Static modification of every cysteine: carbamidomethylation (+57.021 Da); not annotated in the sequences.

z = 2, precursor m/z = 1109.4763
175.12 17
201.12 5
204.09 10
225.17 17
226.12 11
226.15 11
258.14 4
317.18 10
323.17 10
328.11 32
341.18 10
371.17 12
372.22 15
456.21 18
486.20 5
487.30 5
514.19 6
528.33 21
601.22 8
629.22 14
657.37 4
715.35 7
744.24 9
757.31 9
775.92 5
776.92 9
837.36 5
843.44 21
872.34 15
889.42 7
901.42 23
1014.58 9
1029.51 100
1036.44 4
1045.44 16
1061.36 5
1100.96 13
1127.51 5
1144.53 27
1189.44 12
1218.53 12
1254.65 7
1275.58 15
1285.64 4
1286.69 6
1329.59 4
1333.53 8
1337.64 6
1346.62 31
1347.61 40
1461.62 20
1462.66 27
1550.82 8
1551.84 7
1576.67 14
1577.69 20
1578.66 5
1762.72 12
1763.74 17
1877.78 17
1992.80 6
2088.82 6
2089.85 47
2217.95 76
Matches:
- KPDDWDDAMDGEWERPQK, probability 0.99
Monoisotopic mass: 2216.9433 Da
Intensity explained: 67%
Cleavages seen: 14 of 17
Residues the ladder does not order: G11-E12, P16-K18
Peak annotations: {"int PQ": 226.12, "b2": 226.15, "y2-NH3": 258.14, "b3-H2O": 323.17, "int PDD": 328.11, "b3": 341.18, "y3": 372.22, "b4": 456.21, "int PDDW": 514.19, "y4": 528.33, "int PDDWD": 629.22, "y5": 657.37, "int PDDWDD": 744.24, "b6": 757.31, "y6": 843.44, "b7": 872.34, "y8": 1029.51, "y17^2": 1045.44, "p-NH3^2": 1100.96, "y9-NH3": 1127.51, "y9": 1144.53, "b10": 1189.44, "y10": 1275.58, "y11-NH3": 1329.59, "y11": 1346.62, "y11 13C": 1347.61, "y13": 1576.67, "y14": 1762.72, "y15": 1877.78, "y16": 1992.80, "y17": 2089.85, "p": 2217.95}

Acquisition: The sample derives from Schistosoma mansoni. Sample conditions: material: male head; time: adult, 45 days after mouse infection; sex: male. The protease here was trypsin.